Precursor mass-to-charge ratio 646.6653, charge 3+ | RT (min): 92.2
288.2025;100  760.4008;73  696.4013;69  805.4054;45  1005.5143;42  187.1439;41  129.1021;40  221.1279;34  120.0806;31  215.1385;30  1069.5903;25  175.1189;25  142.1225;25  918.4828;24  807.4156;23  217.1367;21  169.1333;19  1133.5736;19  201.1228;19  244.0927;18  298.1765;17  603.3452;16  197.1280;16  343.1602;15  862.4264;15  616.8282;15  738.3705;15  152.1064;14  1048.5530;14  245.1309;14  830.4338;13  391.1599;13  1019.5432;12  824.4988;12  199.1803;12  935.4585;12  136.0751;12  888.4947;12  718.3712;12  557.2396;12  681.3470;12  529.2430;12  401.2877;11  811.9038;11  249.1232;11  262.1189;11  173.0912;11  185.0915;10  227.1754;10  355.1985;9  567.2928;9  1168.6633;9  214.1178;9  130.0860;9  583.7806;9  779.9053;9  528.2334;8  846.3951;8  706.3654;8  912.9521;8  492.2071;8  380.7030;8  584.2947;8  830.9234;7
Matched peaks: 288.20 -> y2; 760.40 -> y6; 696.40 -> y6-CH4SO; 805.41 -> b7; 187.14 -> a2; 221.13 -> int. TF-CO; 120.08 -> Imm-F; 215.14 -> b2; 175.12 -> y1; 1133.57 -> y9; 244.09 -> int. NE; 298.18 -> b3-H2O; 197.13 -> b2-H2O; 343.16 -> int. NEV; 862.43 -> y14²⁺; 616.83 -> y10²⁺; 738.37 -> y12²⁺; 830.43 -> y14-CH4SO²⁺; 391.16 -> int. FNE; 1019.54 -> y8; 824.50 -> y7-CH4SO; 888.49 -> y7; 681.35 -> y11²⁺; 811.90 -> y13²⁺; 249.12 -> int. TF; 262.12 -> int. FN; 567.29 -> y9²⁺; 214.12 -> int. VN; 779.91 -> y13-CH4SO²⁺; 706.37 -> y12-CH4SO²⁺; 912.95 -> y15²⁺; 492.21 -> int. TFNE; 380.70 -> y6²⁺
What it could be:
#1 LTTFNEVNMKPIM[+15.9949]DLR (almost certain)
PTMs: oxidation on M13; Chemical formula: C84H140N22O26S2; Calculated mass: 1936.9751 Da; Error: -0.5 ppm; Bond coverage: 12 of 15; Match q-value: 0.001; Neutral mass: 1936.974 Da; Termini: one end was not made by the enzyme; Order not fixed by the main ion series: P11-D14

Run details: Proteins were cut into peptides with trypsin. Instrument: Q Exactive, HCD.